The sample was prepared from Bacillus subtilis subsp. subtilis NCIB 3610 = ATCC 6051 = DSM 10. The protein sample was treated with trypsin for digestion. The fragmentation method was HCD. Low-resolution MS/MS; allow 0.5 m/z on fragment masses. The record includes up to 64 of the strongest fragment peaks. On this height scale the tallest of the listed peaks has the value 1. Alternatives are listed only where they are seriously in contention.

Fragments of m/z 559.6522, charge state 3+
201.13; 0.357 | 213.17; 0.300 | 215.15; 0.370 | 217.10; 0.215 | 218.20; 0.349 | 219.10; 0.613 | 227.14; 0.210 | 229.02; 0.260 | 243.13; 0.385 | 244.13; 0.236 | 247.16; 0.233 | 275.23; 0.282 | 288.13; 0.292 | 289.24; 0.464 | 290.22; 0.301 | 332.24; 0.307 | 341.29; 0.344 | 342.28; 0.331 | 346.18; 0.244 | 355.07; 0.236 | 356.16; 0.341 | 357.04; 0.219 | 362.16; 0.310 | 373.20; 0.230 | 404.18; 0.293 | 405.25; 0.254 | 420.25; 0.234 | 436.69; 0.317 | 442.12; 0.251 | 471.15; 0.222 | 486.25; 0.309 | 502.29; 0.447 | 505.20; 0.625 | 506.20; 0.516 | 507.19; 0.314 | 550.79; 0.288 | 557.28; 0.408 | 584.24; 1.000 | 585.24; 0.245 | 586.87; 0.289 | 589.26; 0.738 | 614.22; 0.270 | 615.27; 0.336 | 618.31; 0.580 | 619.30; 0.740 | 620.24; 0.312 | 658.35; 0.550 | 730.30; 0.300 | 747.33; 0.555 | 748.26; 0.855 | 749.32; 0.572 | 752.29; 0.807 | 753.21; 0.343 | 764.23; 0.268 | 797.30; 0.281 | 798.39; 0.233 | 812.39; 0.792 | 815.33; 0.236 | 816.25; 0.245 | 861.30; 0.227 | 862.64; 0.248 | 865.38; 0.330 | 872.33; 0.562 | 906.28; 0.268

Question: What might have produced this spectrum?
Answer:
1. KNVELPMIYSGIGKK (confidence 99%)

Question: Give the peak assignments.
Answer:
a2 215.15
b2 243.13
y2 275.23
y3 332.24
b6^2+ 341.29
b4 471.15
y5 502.29
b5 584.24
b5 M+1 585.24
y6 589.26
y7 752.29
y7 M+1 753.21
b7 812.39
y8 865.38

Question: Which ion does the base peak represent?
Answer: The peak at m/z 584.24 is assigned to b5, which represents the first 5 residues (KNVEL), charge 1+.

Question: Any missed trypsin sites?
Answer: The chain stayed uncut after K1 and K14, which makes 2.

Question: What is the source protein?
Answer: Uncharacterized ABC transporter ATP-binding protein YknY (yknY, O31711), residues 102 to 116.